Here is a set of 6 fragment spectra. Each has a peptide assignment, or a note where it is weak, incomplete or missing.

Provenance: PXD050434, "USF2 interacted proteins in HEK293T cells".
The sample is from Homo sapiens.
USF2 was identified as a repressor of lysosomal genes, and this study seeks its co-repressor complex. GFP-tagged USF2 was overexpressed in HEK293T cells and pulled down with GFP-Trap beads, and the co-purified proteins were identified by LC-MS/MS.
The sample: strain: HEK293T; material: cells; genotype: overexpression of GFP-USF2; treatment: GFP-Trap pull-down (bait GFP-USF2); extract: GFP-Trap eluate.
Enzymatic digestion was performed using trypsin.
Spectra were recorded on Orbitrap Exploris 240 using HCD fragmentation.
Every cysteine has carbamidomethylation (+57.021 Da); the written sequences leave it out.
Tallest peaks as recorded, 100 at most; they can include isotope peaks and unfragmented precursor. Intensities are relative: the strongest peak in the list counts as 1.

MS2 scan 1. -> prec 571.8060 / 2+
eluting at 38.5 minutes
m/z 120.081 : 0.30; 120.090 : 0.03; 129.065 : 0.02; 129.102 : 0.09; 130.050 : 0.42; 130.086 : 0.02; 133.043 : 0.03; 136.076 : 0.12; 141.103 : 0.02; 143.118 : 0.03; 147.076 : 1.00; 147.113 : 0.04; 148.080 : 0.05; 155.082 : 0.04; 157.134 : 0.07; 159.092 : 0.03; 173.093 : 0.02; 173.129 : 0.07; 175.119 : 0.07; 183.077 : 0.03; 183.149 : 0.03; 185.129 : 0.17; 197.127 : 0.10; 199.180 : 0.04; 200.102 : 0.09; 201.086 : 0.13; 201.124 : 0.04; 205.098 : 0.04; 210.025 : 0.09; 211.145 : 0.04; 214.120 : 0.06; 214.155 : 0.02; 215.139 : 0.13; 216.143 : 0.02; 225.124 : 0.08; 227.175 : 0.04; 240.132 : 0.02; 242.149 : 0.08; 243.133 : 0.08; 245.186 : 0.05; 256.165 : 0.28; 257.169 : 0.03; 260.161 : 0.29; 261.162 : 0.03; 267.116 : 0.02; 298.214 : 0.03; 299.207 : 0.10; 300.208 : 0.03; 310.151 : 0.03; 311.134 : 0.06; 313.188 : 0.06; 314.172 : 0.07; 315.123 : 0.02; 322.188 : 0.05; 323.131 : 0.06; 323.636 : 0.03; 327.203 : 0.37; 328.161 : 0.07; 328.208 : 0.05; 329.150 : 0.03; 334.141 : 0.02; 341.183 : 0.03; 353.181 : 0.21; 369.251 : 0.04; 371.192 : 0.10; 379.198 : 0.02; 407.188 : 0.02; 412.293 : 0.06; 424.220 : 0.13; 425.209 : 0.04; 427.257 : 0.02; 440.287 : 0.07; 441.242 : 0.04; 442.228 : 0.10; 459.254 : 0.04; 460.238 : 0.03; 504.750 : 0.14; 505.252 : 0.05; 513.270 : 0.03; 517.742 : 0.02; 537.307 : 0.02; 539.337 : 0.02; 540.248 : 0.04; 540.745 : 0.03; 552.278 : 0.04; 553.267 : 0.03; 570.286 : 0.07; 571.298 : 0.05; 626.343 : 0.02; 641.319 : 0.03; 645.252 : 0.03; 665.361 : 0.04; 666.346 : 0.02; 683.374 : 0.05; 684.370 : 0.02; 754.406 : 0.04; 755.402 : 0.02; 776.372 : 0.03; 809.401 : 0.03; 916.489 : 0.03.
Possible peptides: {"ELQAQIAELQ": "99%"}
Mods: none
Assigned peaks: 147.08 = y1; 130.05 = y1-NH3; 260.16 = y2; 353.18 = b3-H2O; 185.13 = int. IA; 424.22 = b4-H2O; 215.14 = a2; 201.09 = int. AE; 442.23 = b4; 371.19 = b3; 200.10 = int. QA; 243.13 = b2; 242.15 = y2-H2O; 225.12 = b2-H2O; 328.16 = int. QAQ; 314.17 = int. IAE; 157.13 = int. IA-CO; 313.19 = int. LQA; 683.37 = b6; 148.08 = y1 iso1; 552.28 = b5-H2O; 425.21 = b4-NH3; 665.36 = b6-H2O; 754.41 = b7; 441.24 = int. LQAQ; 183.08 = int. AE-H2O; 261.16 = y2 iso1; 460.24 = y4; 553.27 = b5-NH3; 129.07 = y1-H2O; 216.14 = a2 iso1; 666.35 = b6-NH3; 427.26 = int. IAEL; 173.09 = int. AE-CO

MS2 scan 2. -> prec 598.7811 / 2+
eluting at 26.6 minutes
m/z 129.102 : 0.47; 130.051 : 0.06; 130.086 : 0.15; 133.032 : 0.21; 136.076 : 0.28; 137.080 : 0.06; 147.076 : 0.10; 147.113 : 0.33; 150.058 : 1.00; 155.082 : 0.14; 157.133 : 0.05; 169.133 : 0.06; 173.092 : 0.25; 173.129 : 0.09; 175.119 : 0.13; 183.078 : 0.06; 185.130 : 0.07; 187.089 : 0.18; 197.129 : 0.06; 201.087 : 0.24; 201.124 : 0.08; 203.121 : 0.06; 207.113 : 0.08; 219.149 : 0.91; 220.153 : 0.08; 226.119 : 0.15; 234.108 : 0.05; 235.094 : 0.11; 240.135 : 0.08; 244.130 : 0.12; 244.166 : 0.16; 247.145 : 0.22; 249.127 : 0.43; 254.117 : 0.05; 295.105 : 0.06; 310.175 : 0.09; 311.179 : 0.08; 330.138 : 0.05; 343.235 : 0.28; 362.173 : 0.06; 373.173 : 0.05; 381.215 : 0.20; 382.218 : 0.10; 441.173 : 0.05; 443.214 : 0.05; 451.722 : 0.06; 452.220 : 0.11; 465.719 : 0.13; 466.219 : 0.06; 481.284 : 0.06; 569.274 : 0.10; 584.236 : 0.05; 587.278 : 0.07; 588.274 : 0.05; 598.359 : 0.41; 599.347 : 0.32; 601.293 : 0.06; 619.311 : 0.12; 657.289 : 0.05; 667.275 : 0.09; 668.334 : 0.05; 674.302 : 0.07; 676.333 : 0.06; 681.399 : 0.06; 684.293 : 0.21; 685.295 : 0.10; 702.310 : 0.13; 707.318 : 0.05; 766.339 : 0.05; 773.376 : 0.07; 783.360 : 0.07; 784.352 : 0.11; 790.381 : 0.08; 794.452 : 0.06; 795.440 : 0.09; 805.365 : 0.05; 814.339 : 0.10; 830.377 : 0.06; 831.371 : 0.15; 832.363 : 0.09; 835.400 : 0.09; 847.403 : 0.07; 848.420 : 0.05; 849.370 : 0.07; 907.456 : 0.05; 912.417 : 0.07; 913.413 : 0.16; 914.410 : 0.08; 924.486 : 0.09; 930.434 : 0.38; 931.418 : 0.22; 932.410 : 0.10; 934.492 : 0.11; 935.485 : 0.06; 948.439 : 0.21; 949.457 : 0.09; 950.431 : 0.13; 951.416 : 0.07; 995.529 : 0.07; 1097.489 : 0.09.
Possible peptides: {"VFDKEGNGTVM": "99%"}
Mods: none
Assigned peaks: 150.06 = y1; 219.15 = a2; 249.13 = y2; 930.43 = b9-H2O; 931.42 = b9-NH3; 247.15 = b2; 948.44 = b9; 950.43 = y9; 465.72 = b9-H2O++; 619.31 = b5; 932.41 = y9-H2O; 1097.49 = y10; 835.40 = y8; 220.15 = a2 iso1; 790.38 = b7; 847.40 = b8; 601.29 = b5-H2O; 676.33 = b6; 830.38 = b8-NH3; 362.17 = b3; 466.22 = b9-H2O++ iso1; 707.32 = y7; 373.17 = int. DKE

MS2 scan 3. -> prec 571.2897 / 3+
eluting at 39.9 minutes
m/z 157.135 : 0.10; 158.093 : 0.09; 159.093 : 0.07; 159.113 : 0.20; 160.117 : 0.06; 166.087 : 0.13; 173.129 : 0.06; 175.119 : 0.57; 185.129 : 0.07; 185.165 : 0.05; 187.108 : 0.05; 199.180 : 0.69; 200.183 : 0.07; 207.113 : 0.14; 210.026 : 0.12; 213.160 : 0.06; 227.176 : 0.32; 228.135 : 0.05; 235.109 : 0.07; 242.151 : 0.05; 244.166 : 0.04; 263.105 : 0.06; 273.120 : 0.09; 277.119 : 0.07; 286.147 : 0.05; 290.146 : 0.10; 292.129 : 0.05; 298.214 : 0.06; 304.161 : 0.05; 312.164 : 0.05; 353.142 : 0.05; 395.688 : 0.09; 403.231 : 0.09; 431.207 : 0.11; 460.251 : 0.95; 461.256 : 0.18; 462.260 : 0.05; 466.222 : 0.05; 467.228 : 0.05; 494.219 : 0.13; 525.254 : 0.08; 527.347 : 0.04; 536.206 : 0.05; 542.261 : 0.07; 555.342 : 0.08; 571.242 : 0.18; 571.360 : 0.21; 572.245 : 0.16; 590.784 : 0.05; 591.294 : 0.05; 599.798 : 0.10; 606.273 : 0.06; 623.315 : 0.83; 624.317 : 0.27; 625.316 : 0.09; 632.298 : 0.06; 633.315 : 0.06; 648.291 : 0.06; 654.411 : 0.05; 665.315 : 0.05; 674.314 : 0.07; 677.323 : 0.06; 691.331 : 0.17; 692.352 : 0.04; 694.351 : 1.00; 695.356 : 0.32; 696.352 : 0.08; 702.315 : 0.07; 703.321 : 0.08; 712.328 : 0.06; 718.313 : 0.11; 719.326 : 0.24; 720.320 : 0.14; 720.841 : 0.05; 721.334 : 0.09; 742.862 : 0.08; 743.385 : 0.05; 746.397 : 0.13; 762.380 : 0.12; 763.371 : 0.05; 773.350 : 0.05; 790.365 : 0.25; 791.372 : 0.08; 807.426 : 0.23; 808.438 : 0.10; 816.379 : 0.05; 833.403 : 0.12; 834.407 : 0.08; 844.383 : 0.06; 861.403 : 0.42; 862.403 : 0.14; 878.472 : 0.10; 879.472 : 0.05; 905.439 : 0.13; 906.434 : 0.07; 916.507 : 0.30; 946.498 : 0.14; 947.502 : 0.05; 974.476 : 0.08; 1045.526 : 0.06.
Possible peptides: {"IINEPTAAAIAYGLDR plus an aluminium ion in place of three protons (+23.958 Da), site not determined": "90%"}
Assigned peaks: 694.35 = y6; 460.25 = y4; 623.32 = y5; 199.18 = a2; 175.12 = y1; 227.18 = b2; 695.36 = y6 iso1; 624.32 = y5 iso1; 461.26 = y4 iso1; 207.11 = int. AY-CO; 494.22 = b4; 905.44 = b9; 157.14 = int. AI-CO; 290.15 = y2; 878.47 = y8; 273.12 = y2-NH3; 625.32 = y5 iso2; 158.09 = y1-NH3; 403.23 = y3; 674.31 = b6-H2O; 200.18 = a2 iso1; 235.11 = int. AY; 185.13 = int. AI; 677.32 = y6-NH3; 228.14 = int. IN; 462.26 = y4 iso2; 312.16 = y5++; 466.22 = a4; 879.47 = y8 iso1; 816.38 = b8-H2O; 292.13 = int. AYG

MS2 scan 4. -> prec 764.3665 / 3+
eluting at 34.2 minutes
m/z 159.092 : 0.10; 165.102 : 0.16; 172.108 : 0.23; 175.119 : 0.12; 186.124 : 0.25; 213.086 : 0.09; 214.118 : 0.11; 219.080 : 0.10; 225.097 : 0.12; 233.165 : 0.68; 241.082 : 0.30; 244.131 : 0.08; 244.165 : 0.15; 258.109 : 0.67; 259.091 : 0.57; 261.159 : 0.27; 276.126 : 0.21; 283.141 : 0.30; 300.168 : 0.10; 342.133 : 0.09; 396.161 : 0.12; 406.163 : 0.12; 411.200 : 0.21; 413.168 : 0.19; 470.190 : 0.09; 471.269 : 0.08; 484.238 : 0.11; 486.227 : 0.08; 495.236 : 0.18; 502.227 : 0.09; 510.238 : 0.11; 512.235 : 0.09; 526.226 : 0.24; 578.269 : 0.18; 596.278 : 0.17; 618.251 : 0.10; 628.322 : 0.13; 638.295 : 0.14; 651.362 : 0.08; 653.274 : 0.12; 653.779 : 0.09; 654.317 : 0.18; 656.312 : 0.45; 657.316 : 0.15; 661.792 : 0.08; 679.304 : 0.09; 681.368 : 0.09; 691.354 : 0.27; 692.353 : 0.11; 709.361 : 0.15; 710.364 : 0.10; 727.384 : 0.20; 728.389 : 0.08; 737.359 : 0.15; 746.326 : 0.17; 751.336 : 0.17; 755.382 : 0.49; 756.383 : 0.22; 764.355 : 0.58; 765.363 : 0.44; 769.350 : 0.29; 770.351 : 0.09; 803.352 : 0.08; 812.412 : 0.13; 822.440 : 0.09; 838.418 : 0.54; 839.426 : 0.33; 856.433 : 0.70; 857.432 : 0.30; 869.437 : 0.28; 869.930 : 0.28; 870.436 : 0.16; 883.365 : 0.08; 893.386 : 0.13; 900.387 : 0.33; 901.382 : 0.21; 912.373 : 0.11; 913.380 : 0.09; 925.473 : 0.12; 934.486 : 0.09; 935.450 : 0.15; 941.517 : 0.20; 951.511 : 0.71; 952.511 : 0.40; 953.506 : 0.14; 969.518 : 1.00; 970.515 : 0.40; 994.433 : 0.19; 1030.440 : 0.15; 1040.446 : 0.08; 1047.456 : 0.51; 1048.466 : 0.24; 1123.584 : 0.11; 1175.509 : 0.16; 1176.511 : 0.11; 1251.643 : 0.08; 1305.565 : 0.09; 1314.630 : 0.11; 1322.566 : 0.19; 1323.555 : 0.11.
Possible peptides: {"FLSNGHVTIPGQQDKDMFQE": "99%"}
Mods: none
Assigned peaks: 969.52 = b9; 951.51 = b9-H2O; 856.43 = b8; 233.17 = a2; 258.11 = y2-H2O; 259.09 = y2-NH3; 838.42 = b8-H2O; 755.38 = b7; 656.31 = b6; 952.51 = b9-H2O iso1; 970.52 = b9 iso1; 839.43 = b8-H2O iso1; 857.43 = b8 iso1; 283.14 = int. PGQ; 869.44 = b16++; 261.16 = b2; 526.23 = int. PGQQD; 756.38 = b7 iso1; 411.20 = int. PGQQ; 941.52 = a9; 727.38 = a7; 1322.57 = y11; 654.32 = int. PGQQDK; 737.36 = b7-H2O; 657.32 = b6 iso1; 953.51 = b9-H2O iso2; 638.30 = b6-H2O; 628.32 = a6; 406.16 = y3-NH3; 396.16 = int. SNGH; 653.27 = y11-NH3++; 1123.58 = b11; 912.37 = y7; 913.38 = y7 iso1; 1305.57 = y11-NH3; 653.78 = y11-NH3++ iso1; 502.23 = b5-NH3; 244.13 = int. DK; 1251.64 = b12; 1040.45 = y8; 661.79 = y11++; 728.39 = a7 iso1

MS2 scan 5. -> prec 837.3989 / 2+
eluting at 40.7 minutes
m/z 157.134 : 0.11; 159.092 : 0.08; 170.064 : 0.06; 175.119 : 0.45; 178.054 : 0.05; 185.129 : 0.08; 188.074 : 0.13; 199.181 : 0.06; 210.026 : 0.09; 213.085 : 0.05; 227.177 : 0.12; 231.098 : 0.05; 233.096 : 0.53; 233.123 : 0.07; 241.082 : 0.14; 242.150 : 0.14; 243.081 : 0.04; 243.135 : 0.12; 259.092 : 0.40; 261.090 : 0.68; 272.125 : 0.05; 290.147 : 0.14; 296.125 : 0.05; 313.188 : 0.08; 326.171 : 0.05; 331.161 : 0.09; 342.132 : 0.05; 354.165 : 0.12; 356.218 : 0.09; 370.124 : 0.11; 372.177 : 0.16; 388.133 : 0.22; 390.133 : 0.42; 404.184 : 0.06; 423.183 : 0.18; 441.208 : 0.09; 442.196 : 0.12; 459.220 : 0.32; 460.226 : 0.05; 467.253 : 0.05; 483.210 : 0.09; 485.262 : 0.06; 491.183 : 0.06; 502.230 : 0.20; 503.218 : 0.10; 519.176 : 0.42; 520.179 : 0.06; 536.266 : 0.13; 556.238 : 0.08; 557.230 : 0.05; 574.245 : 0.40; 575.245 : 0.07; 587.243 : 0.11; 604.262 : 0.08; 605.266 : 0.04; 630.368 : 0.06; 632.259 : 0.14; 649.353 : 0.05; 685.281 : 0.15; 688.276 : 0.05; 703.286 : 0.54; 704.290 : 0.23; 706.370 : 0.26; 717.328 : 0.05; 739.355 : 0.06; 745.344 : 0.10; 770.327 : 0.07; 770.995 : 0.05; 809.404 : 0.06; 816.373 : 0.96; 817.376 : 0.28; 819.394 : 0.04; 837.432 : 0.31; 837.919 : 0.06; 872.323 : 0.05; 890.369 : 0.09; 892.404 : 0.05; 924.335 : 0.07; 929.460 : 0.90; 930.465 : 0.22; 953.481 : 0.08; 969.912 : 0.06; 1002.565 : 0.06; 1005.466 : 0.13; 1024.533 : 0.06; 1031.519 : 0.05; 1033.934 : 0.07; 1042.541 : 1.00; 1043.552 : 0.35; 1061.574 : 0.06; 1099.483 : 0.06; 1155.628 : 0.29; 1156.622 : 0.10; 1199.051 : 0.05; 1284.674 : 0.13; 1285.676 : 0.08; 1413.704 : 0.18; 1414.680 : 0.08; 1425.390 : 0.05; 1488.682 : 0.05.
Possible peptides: {"MEEEILLLEDQN(-nh3)SK": "65%", "MEEEILLLEDQ(-nh3)NSK": "5%", "something else": "30%"}
These differ only in where the modification sits.
Assigned peaks, assuming the first: 1042.54 = y9; 816.37 = y7; 929.46 = y8; 261.09 = b2; 703.29 = y6; 233.10 = a2; 519.18 = b4; 390.13 = b3; 574.25 = y5; 259.09 = int. EE; 1043.55 = y9 iso1; 459.22 = y4; 1155.63 = y10; 817.38 = y7 iso1; 704.29 = y6 iso1; 930.47 = y8 iso1; 388.13 = int. EEE; 1413.70 = y12; 372.18 = int. EEI; 685.28 = y6-H2O; 241.08 = int. EE-H2O; 632.26 = b5; 1284.67 = y11; 354.17 = int. EEI-H2O; 227.18 = int. IL; 243.14 = int. EI; 442.20 = y4-NH3; 370.12 = int. EEE-H2O; 1156.62 = y10 iso1; 745.34 = b6; 356.22 = int. EIL; 441.21 = y4-H2O; 331.16 = y3; 1285.68 = y11 iso1; 604.26 = a5; 556.24 = y5-H2O; 575.25 = y5 iso1; 491.18 = a4; 485.26 = int. EEIL; 199.18 = int. IL-CO; 1024.53 = y9-H2O; 520.18 = b4 iso1; 460.23 = y4 iso1; 231.10 = int. EE-CO; 243.08 = b2-H2O; 605.27 = a5 iso1

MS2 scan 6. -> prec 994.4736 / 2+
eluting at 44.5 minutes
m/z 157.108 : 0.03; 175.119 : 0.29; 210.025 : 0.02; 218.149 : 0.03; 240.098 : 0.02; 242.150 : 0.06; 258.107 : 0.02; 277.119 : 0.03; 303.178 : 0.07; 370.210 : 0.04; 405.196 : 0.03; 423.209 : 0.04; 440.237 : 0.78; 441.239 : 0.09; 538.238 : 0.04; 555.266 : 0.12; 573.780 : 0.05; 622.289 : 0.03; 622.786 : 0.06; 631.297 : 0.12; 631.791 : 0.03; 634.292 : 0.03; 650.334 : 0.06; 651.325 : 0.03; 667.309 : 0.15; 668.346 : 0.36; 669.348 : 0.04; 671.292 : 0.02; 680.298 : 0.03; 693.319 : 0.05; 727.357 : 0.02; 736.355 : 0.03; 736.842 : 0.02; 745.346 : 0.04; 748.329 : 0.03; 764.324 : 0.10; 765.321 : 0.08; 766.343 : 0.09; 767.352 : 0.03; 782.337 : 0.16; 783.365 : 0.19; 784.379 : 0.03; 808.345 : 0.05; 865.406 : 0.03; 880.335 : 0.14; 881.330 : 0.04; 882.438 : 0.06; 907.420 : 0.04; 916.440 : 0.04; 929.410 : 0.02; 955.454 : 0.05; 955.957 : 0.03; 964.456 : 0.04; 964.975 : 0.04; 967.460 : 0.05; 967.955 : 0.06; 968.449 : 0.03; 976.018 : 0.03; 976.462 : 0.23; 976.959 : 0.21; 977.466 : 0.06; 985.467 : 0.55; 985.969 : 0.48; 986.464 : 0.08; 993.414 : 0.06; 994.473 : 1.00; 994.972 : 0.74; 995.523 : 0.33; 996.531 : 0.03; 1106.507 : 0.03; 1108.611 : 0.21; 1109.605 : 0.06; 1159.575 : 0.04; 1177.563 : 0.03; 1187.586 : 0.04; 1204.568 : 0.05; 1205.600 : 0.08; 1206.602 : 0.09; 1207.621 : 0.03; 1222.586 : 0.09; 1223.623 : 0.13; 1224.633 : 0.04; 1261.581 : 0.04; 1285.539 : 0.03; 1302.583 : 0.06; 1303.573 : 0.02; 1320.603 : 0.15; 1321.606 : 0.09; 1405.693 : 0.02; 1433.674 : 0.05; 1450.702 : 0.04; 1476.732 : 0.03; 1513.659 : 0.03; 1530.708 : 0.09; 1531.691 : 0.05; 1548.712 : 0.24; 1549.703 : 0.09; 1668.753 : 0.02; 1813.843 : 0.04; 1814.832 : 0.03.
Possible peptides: {"LQQELDDLLVDLDHQR plus a calcium ion in place of two protons (+37.947 Da), site not determined": "90%"}
Assigned peaks: 994.47 = p++; 440.24 = y3; 994.97 = p++ iso1; 985.47 = p-H2O++; 985.97 = p-H2O++ iso1; 668.35 = y5; 175.12 = y1; 1548.71 = b13; 1108.61 = y9; 783.37 = y6; 1320.60 = b11; 880.34 = b7; 631.30 = y10++; 555.27 = y4; 1549.70 = b13 iso1; 441.24 = y3 iso1; 1321.61 = b11 iso1; 766.34 = y6-NH3; 1530.71 = b13-H2O; 986.46 = p-H2O++ iso2; 303.18 = y2; 1302.58 = b11-H2O; 242.15 = b2; 882.44 = y7; 1109.61 = y9 iso1; 622.79 = y10-NH3++; 650.33 = y5-H2O; 1433.67 = b12; 1531.69 = b13-NH3; 669.35 = y5 iso1; 1261.58 = y10; 538.24 = y4-NH3; 1813.84 = b15; 907.42 = b15++; 370.21 = b3; 423.21 = y3-NH3; 745.35 = y12++; 622.29 = y10-H2O++; 767.35 = y6-NH3 iso1; 865.41 = y7-NH3; 736.36 = y12-H2O++; 651.33 = y5-NH3; 680.30 = y11-NH3++; 1814.83 = b15 iso1; 1106.51 = b9; 157.11 = y1-H2O; 929.41 = y15-NH3++; 240.10 = int. QE-H2O; 1668.75 = b14-NH3; 736.84 = y12-NH3++; 1405.69 = a12; 258.11 = int. QE; 727.36 = b6